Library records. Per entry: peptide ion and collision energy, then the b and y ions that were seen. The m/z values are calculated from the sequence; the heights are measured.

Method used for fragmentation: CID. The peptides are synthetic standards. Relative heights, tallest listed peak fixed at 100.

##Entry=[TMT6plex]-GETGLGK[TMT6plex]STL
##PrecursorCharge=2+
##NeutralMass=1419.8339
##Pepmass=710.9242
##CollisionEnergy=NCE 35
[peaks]
594.853 (100) <b8(2+)> | 645.377 (100) <b9(2+)> | 551.337 (94) <b7(2+)> |
1005.614 (86) <y8> | 734.461 (66) <y5> | 904.567 (61) <y7> |
416.234 (59) <b2> | 687.387 (55) <b5> | 574.303 (31) <b4> |
847.545 (29) <y6> | 517.282 (26) <b3> | 677.440 (19) <y4> |
287.192 (15) <b1> | 744.409 (12) <b6> | 1134.657 (11) <y9> |
1101.667 (1) <b7>

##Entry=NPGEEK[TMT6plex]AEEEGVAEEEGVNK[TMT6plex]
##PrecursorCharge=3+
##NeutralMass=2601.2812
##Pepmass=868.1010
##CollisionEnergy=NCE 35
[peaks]
1056.992 (100) <b18(2+)> | 646.409 (75) <y4> | 490.319 (67) <y2> |
749.865 (63) <b12(2+)> | 785.383 (61) <b13(2+)> | 849.905 (47) <b14(2+)> |
978.947 (43) <b16(2+)> | 1104.573 (41) <y8> | 775.451 (37) <y5> |
1033.536 (33) <y7> | 914.426 (31) <b15(2+)> | 376.276 (29) <y1> |
1007.458 (29) <b17(2+)> | 904.494 (27) <y6> | 824.399 (25) <y13(2+)> |
1114.014 (22) <b19(2+)> | 700.331 (20) <b11(2+)> | 589.387 (18) <y3> |
671.820 (16) <b10(2+)> | 859.918 (16) <y14(2+)> | 602.325 (14) <y9(2+)> |
1103.068 (12) <y16(2+)> | 1213.590 (10) <b9> | 478.256 (8) <b7(2+)> |
630.835 (8) <y10(2+)> | 759.878 (8) <y12(2+)> | 1084.547 (8) <b8> |
452.750 (6) <y6(2+)> | 552.790 (6) <y8(2+)> | 607.299 (6) <b9(2+)> |
695.357 (6) <y11(2+)> | 1196.100 (6) <y18(2+)> | 1498.722 (6) <b12> |
884.468 (4) <b6> | 955.505 (4) <b7> | 1038.547 (4) <y15(2+)> |
1203.642 (4) <y9> | 1260.663 (4) <y10> | 1342.632 (4) <b10> |
388.229 (2) <y5(2+)> | 1167.589 (2) <y17(2+)>

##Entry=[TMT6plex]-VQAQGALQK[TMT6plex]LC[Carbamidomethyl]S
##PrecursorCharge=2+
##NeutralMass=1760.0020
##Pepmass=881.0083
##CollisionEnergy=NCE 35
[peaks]
691.930 (100) <b9(2+)> | 748.472 (100) <b10(2+)> | 828.487 (83) <b11(2+)> |
1105.624 (37) <y8> | 784.451 (34) <b6> | 656.393 (33) <b4> |
457.297 (31) <b2> | 736.422 (27) <y4> | 864.481 (26) <y5> |
1432.778 (23) <y11> | 329.239 (22) <b1> | 1304.719 (22) <y10> |
1025.594 (20) <b8> | 977.565 (19) <y6> | 528.334 (18) <b3> |
1233.682 (17) <y9> | 897.536 (16) <b7> | 713.414 (13) <b5> |
1048.602 (10) <y7> | 716.893 (2) <y11(2+)> | 1382.852 (2) <b9> |
617.345 (1) <y9(2+)>

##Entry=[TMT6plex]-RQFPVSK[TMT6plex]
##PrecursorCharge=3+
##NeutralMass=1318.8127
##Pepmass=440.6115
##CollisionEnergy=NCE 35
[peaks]
463.308 (100) <y2> | 376.276 (59) <y1> | 429.263 (37) <b5(2+)> |
659.429 (37) <y4> | 379.729 (35) <b4(2+)> | 331.203 (27) <b3(2+)> |
562.376 (27) <y3> | 472.779 (25) <b6(2+)> | 257.669 (19) <b2(2+)> |
330.218 (17) <y4(2+)> | 386.271 (16) <b1> | 514.330 (13) <b2> |
661.398 (11) <b3> | 806.497 (8) <y5> | 232.158 (5) <y2(2+)> |
403.752 (5) <y5(2+)> | 467.782 (5) <y6(2+)> | 193.639 (4) <b1(2+)> |
188.642 (2) <y1(2+)> | 281.692 (2) <y3(2+)> | 857.519 (2) <b5> |
934.556 (1) <y6> | 944.552 (1) <b6>

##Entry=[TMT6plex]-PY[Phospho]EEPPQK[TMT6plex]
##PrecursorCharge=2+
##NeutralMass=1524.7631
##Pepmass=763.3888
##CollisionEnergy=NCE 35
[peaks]
698.440 (100) <y4> | 828.338 (82) <b4> | 699.295 (57) <b3> |
376.276 (22) <y1> | 827.482 (15) <y5> | 1150.502 (12) <b7> |
601.387 (10) <y3> | 504.334 (5) <y2> | 570.253 (5) <b2> |
925.391 (5) <b5> | 956.525 (5) <y6> | 1199.555 (4) <y7> |
600.281 (2) <y7(2+)>

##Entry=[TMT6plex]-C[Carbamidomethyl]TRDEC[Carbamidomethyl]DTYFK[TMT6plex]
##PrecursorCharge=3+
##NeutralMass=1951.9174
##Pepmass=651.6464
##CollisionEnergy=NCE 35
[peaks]
583.742 (100) <b7(2+)> | 787.455 (44) <y4> | 523.344 (22) <y2> |
381.692 (14) <b4(2+)> | 686.407 (12) <y3> | 376.276 (11) <y1> |
446.213 (9) <b5(2+)> | 789.332 (9) <b10(2+)> | 634.266 (8) <b8(2+)> |
715.798 (8) <b9(2+)> | 526.229 (5) <b6(2+)> | 891.419 (4) <b5> |
390.201 (3) <b1> | 782.369 (3) <y10(2+)> | 902.482 (3) <y5> |
1062.513 (3) <y6> | 1166.477 (3) <b7> | 1191.555 (3) <y7> |
324.178 (2) <b3(2+)> | 491.249 (2) <b2> | 762.377 (2) <b4> |
531.760 (1) <y6(2+)> | 731.845 (1) <y9(2+)>

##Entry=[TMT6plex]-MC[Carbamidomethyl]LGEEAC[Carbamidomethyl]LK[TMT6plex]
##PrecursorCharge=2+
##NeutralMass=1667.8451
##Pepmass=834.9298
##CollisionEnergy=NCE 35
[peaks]
1035.534 (100) <y7> | 720.428 (81) <y4> | 949.432 (70) <b6> |
521.241 (59) <b2> | 820.389 (50) <b5> | 1308.649 (48) <y9> |
376.276 (47) <y1> | 849.470 (44) <y5> | 649.390 (41) <y3> |
1148.618 (38) <y8> | 1020.469 (37) <b7> | 634.325 (34) <b3> |
361.211 (31) <b1> | 1180.500 (29) <b8> | 691.347 (28) <b4> |
1293.584 (28) <b9> | 489.360 (25) <y2> | 978.513 (19) <y6>

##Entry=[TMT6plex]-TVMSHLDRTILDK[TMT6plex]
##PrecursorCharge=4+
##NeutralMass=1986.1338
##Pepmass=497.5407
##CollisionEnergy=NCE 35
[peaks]
601.869 (100) <y8(2+)> | 545.327 (44) <y7(2+)> | 447.268 (39) <y9(3+)> |
376.276 (27) <y1> | 648.359 (26) <b4> | 561.327 (23) <b3> |
537.962 (22) <b12(3+)> | 393.212 (20) <b5(2+)> | 670.398 (19) <y9(2+)> |
692.384 (18) <b10(2+)> | 604.387 (16) <y3> | 430.286 (15) <b2> |
713.914 (15) <y10(2+)> | 491.303 (14) <y2> | 476.279 (13) <y10(3+)> |
487.813 (10) <y6(2+)> | 461.925 (8) <b10(3+)> | 507.268 (8) <b7(2+)> |
424.231 (7) <b9(3+)> | 449.755 (7) <b6(2+)> | 635.842 (7) <b9(2+)> |
390.548 (4) <b8(3+)> | 331.218 (3) <b1> | 409.763 (3) <y5(2+)> |
748.926 (3) <b11(2+)> | 302.697 (2) <y3(2+)> | 519.959 (2) <y11(3+)> |
585.319 (2) <b8(2+)> | 785.418 (2) <b5> | 806.440 (2) <b12(2+)> |
828.969 (2) <y12(2+)> | 552.982 (1) <y12(3+)> | 717.471 (1) <y4> |
779.435 (1) <y11(2+)> | 818.518 (1) <y5>

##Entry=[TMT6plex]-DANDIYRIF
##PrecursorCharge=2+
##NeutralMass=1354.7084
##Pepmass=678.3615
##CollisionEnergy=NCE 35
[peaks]
645.304 (100) <b4> | 539.280 (85) <b7(2+)> | 711.419 (80) <y5> |
758.388 (27) <b5> | 595.822 (26) <b8(2+)> | 1011.526 (21) <y8> |
345.197 (14) <b1> | 530.277 (9) <b3> | 921.452 (9) <b6> |
416.234 (6) <b2> | 598.335 (5) <y4> | 940.489 (4) <y7> |
435.271 (3) <y3> | 826.446 (3) <y6> | 279.170 (1) <y2>

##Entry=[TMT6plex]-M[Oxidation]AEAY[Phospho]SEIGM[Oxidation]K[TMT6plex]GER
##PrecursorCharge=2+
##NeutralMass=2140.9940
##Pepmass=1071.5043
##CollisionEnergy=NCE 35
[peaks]
922.498 (100) <y6> | 1035.582 (81) <y7> | 1220.511 (70) <b8> |
718.441 (55) <y4> | 1107.427 (54) <b7> | 577.285 (52) <b3> |
1565.723 (50) <y11> | 984.448 (42) <b13(2+)> | 883.405 (34) <y13(2+)> |
1251.656 (34) <y9> | 978.384 (28) <b6> | 891.352 (27) <b5> |
377.206 (26) <b1> | 1164.624 (25) <y8> | 361.183 (22) <y3> |
648.322 (22) <b4> | 1967.890 (22) <b13> | 865.476 (21) <y5> |
448.243 (18) <b2> | 1494.686 (18) <y10> | 1765.803 (17) <y13> |
919.927 (16) <b12(2+)> | 747.847 (15) <y10(2+)> | 1277.532 (15) <b9> |
847.887 (12) <y12(2+)> | 1424.568 (11) <b10> | 1694.766 (11) <y12> |
783.365 (10) <y11(2+)> | 1781.826 (8) <b11> | 1838.847 (6) <b12> |
304.162 (2) <y2> | 626.332 (2) <y9(2+)>

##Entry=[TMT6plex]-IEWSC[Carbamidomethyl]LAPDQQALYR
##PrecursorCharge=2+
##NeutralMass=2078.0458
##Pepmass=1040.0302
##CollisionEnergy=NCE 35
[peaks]
778.421 (100) <y6> | 990.500 (90) <y8> | 1089.560 (84) <b7> |
1301.640 (62) <b9> | 1018.523 (53) <b6> | 472.297 (38) <b2> |
1061.537 (35) <y9> | 905.439 (33) <b5> | 1421.684 (18) <y12> |
745.408 (16) <b4> | 658.376 (14) <b3> | 1334.652 (13) <y11> |
1607.763 (13) <y13> | 1736.806 (13) <y14> | 1174.621 (11) <y10> |
343.254 (9) <b1> | 522.303 (6) <y4> | 451.266 (5) <y3> |
893.448 (5) <y7> | 650.362 (4) <y5> | 1557.757 (4) <b11> |
1904.941 (4) <b14> | 1429.698 (3) <b10> | 1741.878 (3) <b13> |
338.182 (2) <y2> | 1628.794 (2) <b12> | 868.907 (1) <y14(2+)>

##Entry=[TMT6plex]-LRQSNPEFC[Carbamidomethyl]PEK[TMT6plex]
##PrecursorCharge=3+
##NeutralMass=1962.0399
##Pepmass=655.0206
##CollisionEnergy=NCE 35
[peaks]
602.371 (100) <y3> | 527.796 (59) <b7(2+)> | 681.345 (50) <b9(2+)> |
601.330 (47) <b8(2+)> | 762.402 (25) <y4> | 909.470 (22) <y5> |
376.276 (17) <y1> | 414.748 (15) <b5(2+)> | 828.489 (14) <b5> |
505.318 (11) <y2> | 301.689 (9) <y3(2+)> | 1054.584 (8) <b7> |
381.704 (7) <y4(2+)> | 568.286 (7) <y7(2+)> | 463.274 (6) <b6(2+)> |
1135.566 (6) <y7> | 1201.653 (6) <b8> | 519.760 (4) <y6(2+)> |
627.414 (3) <b3> | 357.727 (2) <b4(2+)> | 499.355 (2) <b2> |
625.308 (2) <y8(2+)> | 810.904 (2) <y11(2+)> | 1038.513 (2) <y6> |
1361.683 (2) <b9> | 343.254 (1) <b1> | 455.239 (1) <y5(2+)> |
714.446 (1) <b4> | 729.872 (1) <b10(2+)> | 794.393 (1) <b11(2+)>

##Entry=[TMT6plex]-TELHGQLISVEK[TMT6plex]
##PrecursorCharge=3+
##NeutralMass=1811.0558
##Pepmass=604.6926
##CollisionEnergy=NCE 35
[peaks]
505.318 (100) <y2> | 804.503 (35) <y5> | 710.403 (17) <b4> |
718.901 (15) <b11(2+)> | 917.587 (9) <y6> | 767.425 (6) <b5> |
691.419 (5) <y4> | 895.484 (2) <b6> | 1102.667 (2) <y8> |
460.260 (1) <b2> | 1008.568 (1) <b7>